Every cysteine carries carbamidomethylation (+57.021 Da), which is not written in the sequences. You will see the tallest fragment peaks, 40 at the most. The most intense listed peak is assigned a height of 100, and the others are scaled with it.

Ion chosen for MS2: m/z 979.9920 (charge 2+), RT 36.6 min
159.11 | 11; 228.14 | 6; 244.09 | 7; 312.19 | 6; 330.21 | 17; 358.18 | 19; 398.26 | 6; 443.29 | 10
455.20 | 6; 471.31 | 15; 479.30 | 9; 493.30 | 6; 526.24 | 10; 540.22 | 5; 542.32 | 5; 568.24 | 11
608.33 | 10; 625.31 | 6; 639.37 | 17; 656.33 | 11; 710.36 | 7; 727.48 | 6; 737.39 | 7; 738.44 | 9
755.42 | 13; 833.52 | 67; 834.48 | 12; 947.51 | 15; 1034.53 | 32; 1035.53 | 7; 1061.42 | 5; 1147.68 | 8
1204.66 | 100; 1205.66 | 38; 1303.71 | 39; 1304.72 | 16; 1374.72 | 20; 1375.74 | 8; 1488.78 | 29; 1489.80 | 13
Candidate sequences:
1) GGGWINAVGLSNPGAENFAK | 99%
Modifications: none | Mass error: +2.5 ppm | Intensity explained: 88% | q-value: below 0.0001 | Species: Nitrosopumilus maritimus | Observed mass: 1957.969 Da | Stretches of unproven order: G1-W4, P13-A15, N17-K20
Fragment assignments: 159.11 imm W | 330.21 a_4 | 358.18 b_4 | 443.29 a_5 | 471.31 b_5 | 479.30 y_4 | 568.24 b_6-NH3 | 608.33 y_5 | 639.37 b_7-NH3 | 656.33 b_7 | 727.48 a_8 | 737.39 b_8-H2O | 738.44 b_8-NH3 | 755.42 b_8 | 833.52 y_8 | 834.48 y_8 M+1 | 947.51 y_9 | 1034.53 y_10 | 1035.53 y_10 M+1 | 1147.68 y_11 | 1204.66 y_12 | 1205.66 y_12 M+1 | 1303.71 y_13 | 1304.72 y_13 M+1 | 1374.72 y_14 | 1375.74 y_14 M+1 | 1488.78 y_15 | 1489.80 y_15 M+1

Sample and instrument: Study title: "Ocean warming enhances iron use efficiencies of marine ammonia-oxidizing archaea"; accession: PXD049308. The sample originates from Nitrosopumilus maritimus SCM1. Recorded for this sample: strain: SCM1; material: whole cells; medium: trace metal clean medium with 1 mM ammonia. The peptides come from proteins digested with trypsin. MS instrument: Orbitrap Fusion. Fragment masses are of low resolution, good to about 0.5 m/z.